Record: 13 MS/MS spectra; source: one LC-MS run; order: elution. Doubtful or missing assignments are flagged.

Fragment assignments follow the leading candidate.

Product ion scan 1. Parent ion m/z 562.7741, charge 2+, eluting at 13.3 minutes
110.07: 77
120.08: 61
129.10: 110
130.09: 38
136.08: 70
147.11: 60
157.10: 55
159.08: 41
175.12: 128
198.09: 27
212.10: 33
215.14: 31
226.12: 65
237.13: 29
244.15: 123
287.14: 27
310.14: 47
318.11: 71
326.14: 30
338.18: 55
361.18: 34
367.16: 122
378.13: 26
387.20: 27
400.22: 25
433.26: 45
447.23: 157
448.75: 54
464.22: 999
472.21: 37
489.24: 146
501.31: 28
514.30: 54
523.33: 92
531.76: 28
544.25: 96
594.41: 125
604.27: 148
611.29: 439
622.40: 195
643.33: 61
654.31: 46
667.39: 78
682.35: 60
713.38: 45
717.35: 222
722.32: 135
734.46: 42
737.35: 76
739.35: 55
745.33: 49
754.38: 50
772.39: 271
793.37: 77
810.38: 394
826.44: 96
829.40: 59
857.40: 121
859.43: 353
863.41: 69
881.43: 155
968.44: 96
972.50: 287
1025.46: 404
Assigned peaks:
* 147.11 = y1 +K
* 310.14 = y2 +M(diox)
* 367.16 = y3 +G
* 464.22 = y4 +P
* 611.29 = y5 +F
* 739.35 = y6 +Q
* 810.38 = y7 +A
* 881.43 = y8 +A
* 968.44 = y9 +S
* 1025.46 = y10 +G
* 157.10 = b2 +VG
* 130.09 = y1-NH3
* 722.32 = y6-NH3
* 226.12 = b3-H2O
* 129.10 = a2
* 287.14 = int GSAA
* 318.11 = int PGM(diox)
* 120.08 = imm(F)
Peptide: VGSAAQFPGM(diox)K (confidence 90%)
Modifications: dioxidation on M10
Precursor mass error: +0.4 ppm
Order not fixed by the main ion series: none

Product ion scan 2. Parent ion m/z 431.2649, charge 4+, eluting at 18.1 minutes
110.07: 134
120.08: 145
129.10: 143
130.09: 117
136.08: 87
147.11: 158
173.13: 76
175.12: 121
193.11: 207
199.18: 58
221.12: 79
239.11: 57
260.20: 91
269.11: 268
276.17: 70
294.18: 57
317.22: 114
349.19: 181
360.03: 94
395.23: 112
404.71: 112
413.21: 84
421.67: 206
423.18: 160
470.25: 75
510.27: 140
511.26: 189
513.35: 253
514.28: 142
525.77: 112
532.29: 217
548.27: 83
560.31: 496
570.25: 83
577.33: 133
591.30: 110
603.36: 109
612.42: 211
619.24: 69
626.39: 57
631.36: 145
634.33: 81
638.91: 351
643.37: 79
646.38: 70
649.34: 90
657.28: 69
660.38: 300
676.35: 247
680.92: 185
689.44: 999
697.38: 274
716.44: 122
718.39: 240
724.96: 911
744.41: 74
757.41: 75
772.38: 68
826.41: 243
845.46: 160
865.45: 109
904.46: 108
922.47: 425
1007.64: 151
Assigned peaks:
* 147.11 = y1 +K
* 513.35 = y4 +LRP
* 612.42 = y5 +V
* 1007.64 = y9
* 638.91 = y11 2+ +IR
* 689.44 = y12 2+ +T
* 724.96 = y13 2+ +A
* 129.10 = y1-H2O
* 130.09 = y1-NH3
* 680.92 = y12-NH3 2+
* 716.44 = y13-NH3 2+
Peptide: TTAATIRPGLQVLRPK (confidence 90%)
Modifications: none
Precursor mass error: -0.4 ppm
Order not fixed by the main ion series: T1-A3, I6-R7, P8-Q11, L13-P15

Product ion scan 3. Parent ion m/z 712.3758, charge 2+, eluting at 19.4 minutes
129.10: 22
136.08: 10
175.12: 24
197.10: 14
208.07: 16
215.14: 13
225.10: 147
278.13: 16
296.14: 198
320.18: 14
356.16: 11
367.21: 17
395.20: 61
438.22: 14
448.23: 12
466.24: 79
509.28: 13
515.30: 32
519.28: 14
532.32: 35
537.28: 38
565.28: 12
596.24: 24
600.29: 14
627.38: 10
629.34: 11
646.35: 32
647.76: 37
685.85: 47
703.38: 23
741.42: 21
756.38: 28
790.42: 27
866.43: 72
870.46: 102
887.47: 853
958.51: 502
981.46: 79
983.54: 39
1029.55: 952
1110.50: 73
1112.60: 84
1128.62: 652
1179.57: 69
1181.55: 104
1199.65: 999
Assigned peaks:
* 175.12 = y1 +R
* 532.32 = y4 +PFL
* 790.42 = y7 +SGN
* 887.47 = y8 +P
* 958.51 = y9 +A
* 1029.55 = y10 +A
* 1128.62 = y11 +V
* 1199.65 = y12 +A
* 225.10 = b2 +SH
* 296.14 = b3 +A
* 395.20 = b4 +V
* 466.24 = b5 +A
* 537.28 = b6 +A
* 515.30 = y4-NH3
* 629.34 = y5-NH3
* 870.46 = y8-NH3
* 278.13 = b3-H2O
* 448.23 = b5-H2O
* 197.10 = a2
* 509.28 = a6
* 356.16 = int PSGN
Peptide: SHAVAAPSGNPFLR (confidence 99%)
Modifications: none
Precursor mass error: +0.2 ppm
Order not fixed by the main ion series: S1-H2, S8-N10, P11-L13

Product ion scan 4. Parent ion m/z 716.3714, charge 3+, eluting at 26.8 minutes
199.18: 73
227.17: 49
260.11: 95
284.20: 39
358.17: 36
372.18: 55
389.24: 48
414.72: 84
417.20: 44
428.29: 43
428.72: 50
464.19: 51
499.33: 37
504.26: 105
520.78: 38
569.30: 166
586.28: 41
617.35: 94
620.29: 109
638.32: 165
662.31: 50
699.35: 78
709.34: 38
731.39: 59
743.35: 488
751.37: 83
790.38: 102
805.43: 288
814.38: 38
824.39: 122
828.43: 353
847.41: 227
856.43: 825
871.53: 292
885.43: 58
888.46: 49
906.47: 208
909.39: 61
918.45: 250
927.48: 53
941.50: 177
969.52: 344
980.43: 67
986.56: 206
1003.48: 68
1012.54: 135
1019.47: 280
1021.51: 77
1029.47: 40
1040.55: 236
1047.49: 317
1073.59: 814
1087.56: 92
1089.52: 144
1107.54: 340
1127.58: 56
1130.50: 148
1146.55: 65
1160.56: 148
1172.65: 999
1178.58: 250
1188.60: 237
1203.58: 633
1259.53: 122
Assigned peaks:
* 389.24 = y3 +IEK
* 504.26 = y4 +D
* 617.35 = y5 +I
* 805.43 = y7 +ST
* 906.47 = y8 +T
* 1107.54 = y10 +SN
* 1178.58 = y11 +A
* 847.41 = y15 2+
* 569.30 = b5
* 743.35 = b6 +C(pam)
* 372.18 = b6 2+
* 856.43 = b7 +I
* 428.72 = b7 2+
* 969.52 = b8 +L
* 1040.55 = b9 +A
* 520.78 = b9 2+
* 1127.58 = b10 +S
* 888.46 = y8-H2O
* 1003.48 = y9-NH3
* 1089.52 = y10-H2O
* 1160.56 = y11-H2O
* 927.48 = b17-H2O 2+
* 828.43 = a7
* 417.20 = int STID
Peptide: VTRPDC(pam)ILASNTSTIDIEK (confidence 90%)
Modifications: propionamide on C6
Precursor mass error: -0.8 ppm
Order not fixed by the main ion series: V1-P4, S13-T14, I17-K19

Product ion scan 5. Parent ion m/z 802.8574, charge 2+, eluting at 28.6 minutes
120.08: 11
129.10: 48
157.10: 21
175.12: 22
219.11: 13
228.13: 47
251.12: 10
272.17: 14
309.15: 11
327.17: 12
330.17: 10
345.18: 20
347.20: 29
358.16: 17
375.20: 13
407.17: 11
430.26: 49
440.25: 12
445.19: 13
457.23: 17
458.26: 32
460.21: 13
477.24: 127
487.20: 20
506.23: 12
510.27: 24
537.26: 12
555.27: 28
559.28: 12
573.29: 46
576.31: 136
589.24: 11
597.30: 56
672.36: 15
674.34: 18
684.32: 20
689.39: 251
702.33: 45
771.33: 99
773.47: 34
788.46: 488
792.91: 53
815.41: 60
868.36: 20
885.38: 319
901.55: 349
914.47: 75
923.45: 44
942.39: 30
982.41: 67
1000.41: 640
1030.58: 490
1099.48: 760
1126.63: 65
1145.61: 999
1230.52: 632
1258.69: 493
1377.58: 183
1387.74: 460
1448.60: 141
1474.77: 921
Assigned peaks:
* 175.12 = y1 +R
* 347.20 = y3 +TA
* 597.30 = y5 +SY
* 885.38 = y7 +NC(pam)
* 1000.41 = y8 +D
* 1099.48 = y9 +V
* 1230.52 = y10 +M
* 1377.58 = y11 +F
* 157.10 = b2 +GV
* 228.13 = b3 +A
* 375.20 = b4 +F
* 330.17 = y3-NH3
* 868.36 = y7-NH3
* 982.41 = y8-H2O
* 702.33 = b7-H2O
* 129.10 = a2
* 120.08 = imm(F)
Peptide: GVAFMVDNC(pam)SYTAR (confidence 75%); alternatively something unlisted (confidence 25%)

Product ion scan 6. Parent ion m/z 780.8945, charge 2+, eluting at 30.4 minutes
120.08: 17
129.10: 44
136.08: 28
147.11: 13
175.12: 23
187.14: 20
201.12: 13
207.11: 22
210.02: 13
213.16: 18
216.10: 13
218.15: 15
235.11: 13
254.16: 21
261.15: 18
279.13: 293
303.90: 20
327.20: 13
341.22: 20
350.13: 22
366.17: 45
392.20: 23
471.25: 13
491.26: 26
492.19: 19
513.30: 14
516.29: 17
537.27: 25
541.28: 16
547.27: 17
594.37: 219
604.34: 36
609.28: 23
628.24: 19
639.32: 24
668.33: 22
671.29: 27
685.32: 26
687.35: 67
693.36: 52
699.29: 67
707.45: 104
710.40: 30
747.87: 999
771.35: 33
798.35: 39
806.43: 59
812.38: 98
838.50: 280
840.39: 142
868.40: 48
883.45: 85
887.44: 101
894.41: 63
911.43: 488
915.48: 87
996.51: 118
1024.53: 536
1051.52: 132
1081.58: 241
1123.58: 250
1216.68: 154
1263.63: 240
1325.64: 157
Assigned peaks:
* 147.11 = y1 +K
* 341.22 = y3 +PP
* 594.37 = y5 +PR
* 707.45 = y6 +I
* 838.50 = y7 +M
* 235.11 = b2 +AY
* 350.13 = b3 +D
* 129.10 = y1-H2O
* 207.11 = a2
* 136.08 = imm(Y)
Peptide: AYDEGWMIPRPPK with an M+1 precursor (confidence 85%); alternatively something unlisted (confidence 15%)
Modifications: none
Order not fixed by the main ion series: A1-Y2, E4-W6, P9-R10

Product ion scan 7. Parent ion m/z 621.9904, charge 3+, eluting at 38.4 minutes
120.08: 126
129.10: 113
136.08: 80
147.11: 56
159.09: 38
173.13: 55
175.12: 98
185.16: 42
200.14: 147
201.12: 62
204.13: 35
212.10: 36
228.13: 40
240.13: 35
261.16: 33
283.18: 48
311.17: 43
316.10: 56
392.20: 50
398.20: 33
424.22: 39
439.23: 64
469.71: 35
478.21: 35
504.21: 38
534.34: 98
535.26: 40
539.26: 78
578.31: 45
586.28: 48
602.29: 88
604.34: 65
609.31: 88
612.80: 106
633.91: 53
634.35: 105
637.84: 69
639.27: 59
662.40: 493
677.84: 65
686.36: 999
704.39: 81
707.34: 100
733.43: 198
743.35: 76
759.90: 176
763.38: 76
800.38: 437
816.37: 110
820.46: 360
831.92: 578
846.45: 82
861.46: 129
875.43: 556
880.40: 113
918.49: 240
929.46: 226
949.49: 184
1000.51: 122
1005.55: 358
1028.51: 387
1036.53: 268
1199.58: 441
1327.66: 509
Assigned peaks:
* 175.12 = y1 +R
* 637.84 = y11 2+
* 686.36 = y12 2+ +P
* 759.90 = y13 2+ +F
* 831.92 = y15 2+ +GS
* 875.43 = y16 2+ +S
* 201.12 = b2 +LS
* 929.46 = y7-NH3
* 677.84 = y12-NH3 2+
* 240.13 = b3-H2O
* 173.13 = a2
* 120.08 = imm(F)
Peptide: LSGSFPGSALC(cam)EIVNRR with an M+1 precursor (confidence 90%)
Modifications: carbamidomethylation on C11
Order not fixed by the main ion series: G3-S4, G7-R16

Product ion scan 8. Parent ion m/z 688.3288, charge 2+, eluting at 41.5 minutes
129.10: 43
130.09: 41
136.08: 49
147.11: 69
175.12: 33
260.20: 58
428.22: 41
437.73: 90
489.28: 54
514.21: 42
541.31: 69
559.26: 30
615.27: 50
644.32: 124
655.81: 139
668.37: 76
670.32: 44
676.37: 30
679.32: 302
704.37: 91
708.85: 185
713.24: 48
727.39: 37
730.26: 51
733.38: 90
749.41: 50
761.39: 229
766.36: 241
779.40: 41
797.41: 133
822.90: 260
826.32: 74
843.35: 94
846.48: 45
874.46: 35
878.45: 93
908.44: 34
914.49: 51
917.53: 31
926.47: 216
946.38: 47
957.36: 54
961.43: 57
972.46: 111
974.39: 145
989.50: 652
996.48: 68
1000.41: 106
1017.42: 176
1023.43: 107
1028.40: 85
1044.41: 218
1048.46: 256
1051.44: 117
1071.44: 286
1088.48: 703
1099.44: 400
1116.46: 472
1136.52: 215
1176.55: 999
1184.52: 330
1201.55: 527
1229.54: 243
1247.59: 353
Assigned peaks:
* 147.11 = y1 +K
* 260.20 = y2 +L
* 797.41 = y7
* 926.47 = y8 +E
* 1176.55 = y10 +SY
* 1247.59 = y11 +A
* 730.26 = b6
* 843.35 = b7 +I
* 974.39 = b8 +M
* 1116.46 = b10 +AA
* 1229.54 = b11 +L
* 129.10 = y1-H2O
* 130.09 = y1-NH3
* 779.40 = y7-H2O
* 908.44 = y8-H2O
* 713.24 = b6-NH3
* 826.32 = b7-NH3
* 957.36 = b8-NH3
* 1028.40 = b9-NH3
* 1099.44 = b10-NH3
* 1201.55 = a11
* 679.32 = precursor-H2O 2+
* 136.08 = imm(Y)
Peptide: QASYEEIMAALK with a sodium ion in place of a proton (+21.982 Da); the site is not settled (confidence 90%)

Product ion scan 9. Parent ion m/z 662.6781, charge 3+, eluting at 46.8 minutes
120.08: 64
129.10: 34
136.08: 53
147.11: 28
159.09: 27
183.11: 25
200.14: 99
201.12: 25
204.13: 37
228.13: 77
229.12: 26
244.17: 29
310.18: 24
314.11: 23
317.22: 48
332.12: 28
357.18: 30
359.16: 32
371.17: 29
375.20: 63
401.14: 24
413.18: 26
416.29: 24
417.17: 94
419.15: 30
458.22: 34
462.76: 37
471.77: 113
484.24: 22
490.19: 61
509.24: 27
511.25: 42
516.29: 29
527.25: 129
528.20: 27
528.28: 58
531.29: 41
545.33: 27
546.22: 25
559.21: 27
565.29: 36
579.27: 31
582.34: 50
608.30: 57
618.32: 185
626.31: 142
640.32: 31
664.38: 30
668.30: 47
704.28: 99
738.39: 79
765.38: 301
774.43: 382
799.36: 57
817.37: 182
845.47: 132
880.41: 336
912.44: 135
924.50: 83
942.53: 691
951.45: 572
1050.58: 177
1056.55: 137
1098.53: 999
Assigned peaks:
* 147.11 = y1 +K
* 204.13 = y2 +G
* 317.22 = y3 +L
* 416.29 = y4 +V
* 545.33 = y5 +E
* 774.43 = y7 +TQ
* 845.47 = y8 +A
* 942.53 = y9 +P
* 471.77 = y9 2+
* 1056.55 = y10 +N
* 490.19 = b4
* 704.28 = b6 +VD
* 817.37 = b7 +I
* 129.10 = y1-H2O
* 924.50 = y9-H2O
* 462.76 = y9-H2O 2+
* 799.36 = b7-H2O
* 912.44 = b8-H2O
* 357.18 = int QEV
* 359.16 = int TQE
* 401.14 = int SEW(ox)-H2O
* 417.17 = int W(ox)VD
* 419.15 = int SEW(ox)
* 458.22 = int TQEV
* 546.22 = int EW(ox)VD
* 626.31 = int PATQEV
* 159.09 = imm(W)
Peptide: ASEW(ox)VDIINPATQEVLGK (confidence 70%); alternatively something unlisted (confidence 30%)

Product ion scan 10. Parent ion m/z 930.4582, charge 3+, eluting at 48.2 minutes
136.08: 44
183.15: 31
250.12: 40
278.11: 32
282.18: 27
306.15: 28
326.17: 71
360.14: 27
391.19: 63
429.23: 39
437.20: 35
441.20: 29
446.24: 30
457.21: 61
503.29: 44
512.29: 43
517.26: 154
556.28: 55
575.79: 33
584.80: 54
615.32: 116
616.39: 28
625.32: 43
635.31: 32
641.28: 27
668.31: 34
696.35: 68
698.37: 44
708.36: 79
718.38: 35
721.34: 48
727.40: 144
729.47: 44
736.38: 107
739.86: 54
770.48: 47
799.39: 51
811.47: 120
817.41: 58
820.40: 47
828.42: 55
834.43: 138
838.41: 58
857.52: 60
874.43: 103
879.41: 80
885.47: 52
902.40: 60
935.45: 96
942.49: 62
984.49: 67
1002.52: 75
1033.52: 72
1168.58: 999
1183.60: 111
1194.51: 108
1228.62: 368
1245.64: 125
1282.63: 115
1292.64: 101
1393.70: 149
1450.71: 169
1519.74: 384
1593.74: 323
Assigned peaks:
* 517.26 = y5
* 727.40 = y7 +PL
* 942.49 = y9 +NT
* 1168.58 = y11 +PE
* 584.80 = y11 2+
* 1228.62 = y22 2+
* 1194.51 = b10
* 575.79 = y11-H2O 2+
* 282.18 = int LPA
Peptide: AC(cam)TQEDFKDVISLLPENTPLPASDK with an M+1 precursor (confidence 75%); alternatively something unlisted (confidence 25%)

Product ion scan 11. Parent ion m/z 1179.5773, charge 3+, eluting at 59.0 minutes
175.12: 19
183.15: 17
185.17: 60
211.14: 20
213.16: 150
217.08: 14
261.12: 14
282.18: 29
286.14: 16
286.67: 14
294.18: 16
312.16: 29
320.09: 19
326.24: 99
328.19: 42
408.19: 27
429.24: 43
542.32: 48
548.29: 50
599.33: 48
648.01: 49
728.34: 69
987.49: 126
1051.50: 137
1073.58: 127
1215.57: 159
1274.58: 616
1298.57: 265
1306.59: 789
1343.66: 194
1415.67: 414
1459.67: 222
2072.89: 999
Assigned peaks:
* 175.12 = y1 +R
* 548.29 = y4 +EIM
* 1051.50 = y8
* 1306.59 = y21 2+
* 213.16 = b2 +LV
* 326.24 = b3 +L
* 987.49 = y8-CH4SO
* 1459.67 = y12-CH4SO
* 185.17 = a2
* 282.18 = int PLA
* 328.19 = int LVD
* 408.19 = int PYF
* 429.24 = int LVDT
Peptide: LVLVDTPLAPYFSENLTHEDLDEM(ox)NIEIMR with an M+3 precursor (confidence 55%); alternatively something unlisted (confidence 45%)

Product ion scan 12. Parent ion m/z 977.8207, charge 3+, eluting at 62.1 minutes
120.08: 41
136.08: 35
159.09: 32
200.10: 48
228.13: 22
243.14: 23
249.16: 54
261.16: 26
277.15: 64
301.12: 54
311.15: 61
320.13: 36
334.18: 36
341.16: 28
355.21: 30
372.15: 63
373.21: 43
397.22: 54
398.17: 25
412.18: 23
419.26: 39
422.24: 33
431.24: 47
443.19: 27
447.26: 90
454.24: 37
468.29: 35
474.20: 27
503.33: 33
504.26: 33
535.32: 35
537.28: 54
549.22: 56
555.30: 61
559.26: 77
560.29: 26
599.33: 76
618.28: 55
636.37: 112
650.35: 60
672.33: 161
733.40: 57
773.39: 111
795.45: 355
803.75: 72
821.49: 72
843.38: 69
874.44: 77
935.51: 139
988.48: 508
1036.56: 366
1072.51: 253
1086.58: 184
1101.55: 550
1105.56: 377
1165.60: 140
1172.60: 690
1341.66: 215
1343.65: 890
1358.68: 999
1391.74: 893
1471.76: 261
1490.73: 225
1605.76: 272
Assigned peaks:
* 355.21 = y3 +HAK
* 468.29 = y4 +L
* 599.33 = y5 +M
* 795.45 = y7 +PV
* 1086.58 = y9 +YQ
* 1343.65 = y11 +PC(cam)
* 672.33 = y11 2+
* 1490.73 = y12 +F
* 1605.76 = y13 +D
* 301.12 = b3 +DAN
* 372.15 = b4 +A
* 443.19 = b5 +A
* 341.16 = int GPW
* 397.22 = int PWL
* 454.24 = int GPWL
* 120.08 = imm(F)
* 136.08 = imm(Y)
* 159.09 = imm(W)
Peptide: DANAATGPWLLTLDFPC(cam)YQPVMLHAK with an M+2 precursor (confidence 90%)
Modifications: carbamidomethylation on C17
Order not fixed by the main ion series: D1-N3, T6-L13, P16-C17, Y18-Q19, P20-V21, H24-K26

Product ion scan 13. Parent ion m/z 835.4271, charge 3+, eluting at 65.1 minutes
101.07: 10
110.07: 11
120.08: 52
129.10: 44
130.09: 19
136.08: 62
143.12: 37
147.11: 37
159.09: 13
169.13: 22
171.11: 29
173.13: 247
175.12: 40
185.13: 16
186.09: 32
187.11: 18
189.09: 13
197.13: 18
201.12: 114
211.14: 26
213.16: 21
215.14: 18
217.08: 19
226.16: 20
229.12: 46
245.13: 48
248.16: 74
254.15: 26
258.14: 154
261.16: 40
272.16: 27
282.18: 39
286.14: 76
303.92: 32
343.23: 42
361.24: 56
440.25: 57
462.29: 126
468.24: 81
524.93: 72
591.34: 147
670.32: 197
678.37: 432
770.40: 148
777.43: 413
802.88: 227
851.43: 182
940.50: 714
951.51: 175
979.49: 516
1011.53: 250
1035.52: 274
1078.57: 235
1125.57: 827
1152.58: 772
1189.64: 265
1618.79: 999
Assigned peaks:
* 147.11 = y1 +K
* 248.16 = y2 +T
* 361.24 = y3 +L
* 462.29 = y4 +T
* 591.34 = y5 +E
* 678.37 = y6 +S
* 777.43 = y7 +V
* 940.50 = y8 +Y
* 1011.53 = y9 +A
* 1125.57 = y10 +N
* 1152.58 = y22 2+
* 201.12 = b2 +SL
* 258.14 = b3 +G
* 979.49 = b10
* 1078.57 = b11 +V
* 129.10 = y1-H2O
* 130.09 = y1-NH3
* 343.23 = y3-H2O
* 173.13 = a2
* 951.51 = a10
* 143.12 = int LG-CO
* 171.11 = int LG
* 186.09 = int AN
* 187.11 = int VS
* 189.09 = int ST
* 197.13 = int TL-H2O
* 215.14 = int TL
* 217.08 = int SE
* 229.12 = int VE
* 272.16 = int TVA
* 136.08 = imm(Y)
Peptide: SLGLDLSTVAVETANAYVSETLTK with a sodium ion in place of a proton (+21.982 Da); the site is not settled (confidence 90%)

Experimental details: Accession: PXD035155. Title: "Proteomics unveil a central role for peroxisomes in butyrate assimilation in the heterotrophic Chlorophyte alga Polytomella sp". The sample was obtained from Polytomella sp. SAG 198.80. Total cell proteins stacked in 12% SDS-PAGE, in-gel trypsin digestion; nanoLC-MS/MS on Ultimate 3000 RSLCnano with C18 column (80 min gradient) and Q Exactive HF; label-free MS1 quantification. Conditions of this sample: strain: SAG 198.80; material: cells; medium: HBP medium with butyrate (1 gC/L); time: exponential growth phase. The protease used was trypsin. Note that the instrument was Q Exactive HF.